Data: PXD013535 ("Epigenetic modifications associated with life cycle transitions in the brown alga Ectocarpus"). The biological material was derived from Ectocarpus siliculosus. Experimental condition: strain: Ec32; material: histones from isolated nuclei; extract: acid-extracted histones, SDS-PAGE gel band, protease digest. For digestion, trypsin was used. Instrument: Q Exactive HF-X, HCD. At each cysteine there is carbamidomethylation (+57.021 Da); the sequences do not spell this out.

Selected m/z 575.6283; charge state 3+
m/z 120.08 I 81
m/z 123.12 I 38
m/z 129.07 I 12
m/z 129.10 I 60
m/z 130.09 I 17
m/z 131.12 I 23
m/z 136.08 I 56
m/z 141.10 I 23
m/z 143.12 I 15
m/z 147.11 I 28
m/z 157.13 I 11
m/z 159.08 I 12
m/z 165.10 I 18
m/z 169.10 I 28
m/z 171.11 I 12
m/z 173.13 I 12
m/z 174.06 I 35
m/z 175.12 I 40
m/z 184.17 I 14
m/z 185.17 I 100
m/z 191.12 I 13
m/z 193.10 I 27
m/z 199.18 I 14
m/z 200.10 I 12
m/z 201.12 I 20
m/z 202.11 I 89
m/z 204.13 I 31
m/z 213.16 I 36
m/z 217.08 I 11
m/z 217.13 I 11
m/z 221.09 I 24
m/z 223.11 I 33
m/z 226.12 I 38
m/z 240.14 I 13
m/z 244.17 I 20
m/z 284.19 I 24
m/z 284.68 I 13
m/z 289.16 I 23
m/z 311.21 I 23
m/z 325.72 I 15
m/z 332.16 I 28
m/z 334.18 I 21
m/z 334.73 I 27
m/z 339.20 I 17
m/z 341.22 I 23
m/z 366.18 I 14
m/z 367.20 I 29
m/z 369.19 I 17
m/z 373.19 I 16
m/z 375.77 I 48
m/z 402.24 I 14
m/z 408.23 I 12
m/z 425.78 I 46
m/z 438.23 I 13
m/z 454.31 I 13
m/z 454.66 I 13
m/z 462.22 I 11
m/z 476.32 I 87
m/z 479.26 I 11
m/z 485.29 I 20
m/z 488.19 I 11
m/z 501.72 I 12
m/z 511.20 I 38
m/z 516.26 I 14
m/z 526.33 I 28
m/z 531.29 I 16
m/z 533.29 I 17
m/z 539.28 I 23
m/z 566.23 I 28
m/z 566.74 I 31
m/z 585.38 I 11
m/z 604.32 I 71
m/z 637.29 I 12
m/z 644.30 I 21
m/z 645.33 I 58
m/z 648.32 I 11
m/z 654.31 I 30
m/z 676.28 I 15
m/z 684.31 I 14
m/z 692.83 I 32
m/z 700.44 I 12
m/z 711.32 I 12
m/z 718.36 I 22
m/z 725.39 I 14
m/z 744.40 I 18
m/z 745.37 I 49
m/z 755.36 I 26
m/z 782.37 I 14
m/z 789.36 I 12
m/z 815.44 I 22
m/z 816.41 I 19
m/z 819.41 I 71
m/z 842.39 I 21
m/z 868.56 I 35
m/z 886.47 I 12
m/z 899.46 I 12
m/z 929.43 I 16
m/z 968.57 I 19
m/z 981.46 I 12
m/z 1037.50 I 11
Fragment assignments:
147.11,y1 +K
204.13,y2 +G
367.20,y3 +Y
438.23,y4 +A
539.28,y5 +T
654.31,y6 +D
755.36,y7 +T
842.39,y8 +S
929.43,y9 +S
644.30,y13++
213.16,b2 +VL
129.10,y1-H2O
130.09,y1-NH3
185.17,a2
136.08,imm(Y)
Suggested sequence: VLPAGLSASSSTDTAYGK
Estimated confidence: 99%
Elemental formula: C74H121N19O28 | Monoisotopic mass: 1723.8628 Da | Mass error: +0.1 ppm | Bond coverage: 11 of 17 | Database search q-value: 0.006 | Protein: Uncharacterized protein (Esi_0008_0242, D7G778) | Taxon: Ectocarpus siliculosus | Residues whose order the peaks leave open: V1-L2, P3-G5, L6-S9